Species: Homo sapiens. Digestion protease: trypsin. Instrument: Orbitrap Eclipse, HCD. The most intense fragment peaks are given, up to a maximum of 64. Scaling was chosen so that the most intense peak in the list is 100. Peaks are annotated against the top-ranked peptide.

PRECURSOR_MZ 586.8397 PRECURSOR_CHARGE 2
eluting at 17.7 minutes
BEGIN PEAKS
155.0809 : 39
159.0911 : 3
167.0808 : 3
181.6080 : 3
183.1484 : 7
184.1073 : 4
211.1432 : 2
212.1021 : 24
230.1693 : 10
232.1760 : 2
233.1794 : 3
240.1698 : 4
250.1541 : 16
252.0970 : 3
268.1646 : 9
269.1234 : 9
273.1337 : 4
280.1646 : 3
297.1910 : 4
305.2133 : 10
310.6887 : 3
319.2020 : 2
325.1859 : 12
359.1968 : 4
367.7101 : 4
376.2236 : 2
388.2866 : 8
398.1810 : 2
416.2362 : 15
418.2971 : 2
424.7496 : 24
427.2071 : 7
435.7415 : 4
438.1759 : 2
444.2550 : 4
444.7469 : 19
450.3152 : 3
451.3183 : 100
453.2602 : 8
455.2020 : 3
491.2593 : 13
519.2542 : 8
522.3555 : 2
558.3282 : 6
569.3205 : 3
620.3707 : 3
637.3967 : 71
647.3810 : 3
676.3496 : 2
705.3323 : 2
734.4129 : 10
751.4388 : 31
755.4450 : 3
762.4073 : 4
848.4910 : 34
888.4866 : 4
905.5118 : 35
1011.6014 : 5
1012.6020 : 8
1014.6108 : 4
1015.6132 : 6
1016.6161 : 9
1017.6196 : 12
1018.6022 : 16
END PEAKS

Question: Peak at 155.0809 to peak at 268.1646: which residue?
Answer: It works out to 113.0837, which fits leucine or isoleucine (L/I) (residue mass 113.0841).

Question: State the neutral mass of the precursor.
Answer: It comes to 1171.665 Da, via (m/z − 1.00728) × 2.

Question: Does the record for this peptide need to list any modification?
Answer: Yes: a TMTpro tag on K8.

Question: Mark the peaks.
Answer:
451.3183 → y1
637.3967 → y2
751.4388 → y3
848.4910 → y4
424.7496 → y4 2+
905.5118 → y5
453.2602 → y5 2+
1018.6022 → y6
558.3282 → y7 2+
155.0809 → b2
268.1646 → b3
325.1859 → b4
620.3707 → y2-NH3
734.4129 → y3-NH3
416.2362 → y4-NH3 2+
888.4866 → y5-NH3
444.7469 → y5-NH3 2+
250.1541 → b3-H2O
519.2542 → b6-NH3
705.3323 → b7-NH3
240.1698 → a3
297.1910 → a4
183.1484 → internal-PL-CO
184.1073 → internal-PN-CO
211.1432 → internal-PL
212.1021 → internal-PN
269.1234 → internal-GPN
398.1810 → internal-PNW
455.2020 → internal-GPNW
159.0911 → immonium W
305.2133 → whole tag

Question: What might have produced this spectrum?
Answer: GPLGPNWK[TMTpro] (0.99)

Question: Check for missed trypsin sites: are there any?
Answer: It has none.

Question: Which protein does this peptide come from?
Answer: Phosphatidylinositol transfer protein beta isoform (PITPNB, P48739), residues 171 to 178; the same sequence is also encoded elsewhere (other genes: 1).